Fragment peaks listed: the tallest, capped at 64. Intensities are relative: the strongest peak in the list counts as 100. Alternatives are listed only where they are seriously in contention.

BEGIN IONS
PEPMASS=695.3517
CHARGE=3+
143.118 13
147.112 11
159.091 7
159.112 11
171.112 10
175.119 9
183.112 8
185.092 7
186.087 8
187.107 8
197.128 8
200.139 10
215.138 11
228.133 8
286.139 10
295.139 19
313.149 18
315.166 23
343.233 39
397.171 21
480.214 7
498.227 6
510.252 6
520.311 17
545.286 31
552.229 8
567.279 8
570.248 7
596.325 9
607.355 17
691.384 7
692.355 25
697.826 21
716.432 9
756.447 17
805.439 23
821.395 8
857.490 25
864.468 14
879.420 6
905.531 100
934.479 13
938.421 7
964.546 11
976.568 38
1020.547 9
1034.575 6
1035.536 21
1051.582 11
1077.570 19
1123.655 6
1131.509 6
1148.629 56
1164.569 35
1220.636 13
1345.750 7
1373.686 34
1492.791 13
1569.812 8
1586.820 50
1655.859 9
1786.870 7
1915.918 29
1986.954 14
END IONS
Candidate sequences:
1. ANPSQPPSDLGYTWNIPVK 0.90
Mods: none
Theoretical neutral mass: 2083.0375 Da
Error: -2.0 ppm
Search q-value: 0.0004
Neutral mass: 2083.033 Da
Peak assignments: 147.112 [y1]; 343.233 [y3]; 857.490 [y7]; 1020.547 [y8]; 1077.570 [y9]; 1586.820 [y14]; 186.087 [b2]; 498.227 [b5]; 480.214 [b5-H2O]; 159.091 [imm W]

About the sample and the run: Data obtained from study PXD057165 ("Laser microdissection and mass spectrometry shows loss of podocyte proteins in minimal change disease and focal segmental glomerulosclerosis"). The biological source of the sample is Homo sapiens. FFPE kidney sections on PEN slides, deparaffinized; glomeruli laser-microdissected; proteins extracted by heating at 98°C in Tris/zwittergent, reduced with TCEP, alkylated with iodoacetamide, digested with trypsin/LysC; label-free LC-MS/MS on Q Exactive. Sample conditions: material: kidney glomeruli (laser-microdissected, FFPE biopsy); clinical group: membranous nephropathy. Digestion: trypsin. Recorded on Q Exactive.